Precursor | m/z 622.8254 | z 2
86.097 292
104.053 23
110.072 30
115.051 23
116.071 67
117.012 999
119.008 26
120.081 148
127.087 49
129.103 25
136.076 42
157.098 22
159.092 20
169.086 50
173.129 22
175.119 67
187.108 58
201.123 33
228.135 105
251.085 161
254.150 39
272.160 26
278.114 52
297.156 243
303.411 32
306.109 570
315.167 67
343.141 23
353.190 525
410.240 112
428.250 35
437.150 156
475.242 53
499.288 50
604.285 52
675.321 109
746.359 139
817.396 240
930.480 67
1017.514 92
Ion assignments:
ion	m/z
y1 +R	175.119
y3 +WN	475.242
y4 +E	604.285
y5 +A	675.321
y6 +A	746.359
y7 +A	817.396
y8 +L	930.480
y9 +S	1017.514
b1 +(+43.01)-A	115.051
b2 +I	228.135
b3 +S	315.167
b4 +L	428.250
b5 +A	499.288
b3-H2O	297.156
b4-H2O	410.240
internal SLA-H2O	254.150
internal SLA	272.160
immonium L/I	86.097
immonium W	159.092
Top candidate: (+43.01)-AISLAAAEWNR (very likely, 85%)
Formula: C54H85N17O17
Calculated monoisotopic mass: 1243.6309 Da
Precursor error: +4.3 ppm
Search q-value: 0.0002
Protein match: Uncharacterized protein (NITINOP_1606, A0A0S4KRE2)
Location: 78-88
Stretches of unproven order: W9-N10

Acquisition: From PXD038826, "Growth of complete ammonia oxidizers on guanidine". Organism: Candidatus Nitrospira inopinata. The proteins were cleaved with trypsin. Acquisition details: instrument Q Exactive HF, fragmentation HCD.